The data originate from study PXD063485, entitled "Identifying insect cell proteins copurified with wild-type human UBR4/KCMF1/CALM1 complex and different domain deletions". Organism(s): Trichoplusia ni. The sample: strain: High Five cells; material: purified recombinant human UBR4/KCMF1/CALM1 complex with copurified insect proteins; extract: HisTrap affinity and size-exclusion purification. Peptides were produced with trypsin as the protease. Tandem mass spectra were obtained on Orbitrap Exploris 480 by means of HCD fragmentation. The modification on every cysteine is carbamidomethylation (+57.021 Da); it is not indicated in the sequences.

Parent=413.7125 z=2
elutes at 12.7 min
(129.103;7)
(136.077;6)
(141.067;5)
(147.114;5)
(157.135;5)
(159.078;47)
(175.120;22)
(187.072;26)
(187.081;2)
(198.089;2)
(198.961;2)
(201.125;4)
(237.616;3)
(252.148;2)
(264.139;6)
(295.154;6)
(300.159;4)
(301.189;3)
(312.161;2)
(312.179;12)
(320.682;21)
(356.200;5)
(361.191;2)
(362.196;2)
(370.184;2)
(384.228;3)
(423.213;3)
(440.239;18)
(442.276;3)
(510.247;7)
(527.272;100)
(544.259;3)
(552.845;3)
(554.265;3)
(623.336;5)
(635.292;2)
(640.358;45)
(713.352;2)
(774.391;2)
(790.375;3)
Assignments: a2+ 159.078 | y1+ 175.120 | b2+ 187.072 | internal LS 201.125 | y4++ 264.139 | y2-NH3+ 295.154 | b3+ 300.159 | y2+ 312.179 | y5++ 320.682 | y6++ 356.200 | y3-NH3+ 423.213 | y3+ 440.239 | y4-NH3+ 510.247 | y4+ 527.272 | y5+ 640.358
First choice: DALSQHR
Conf.: 0.99
Other possibilities: n/a
Mods: none
Formula: C33H55N13O12
Theoretical neutral mass: 825.4093 Da
Precursor mass error: +1.4 ppm
Bond coverage: 6 of 6
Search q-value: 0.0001
Organism: Trichoplusia ni
Precursor neutral mass: 825.410 Da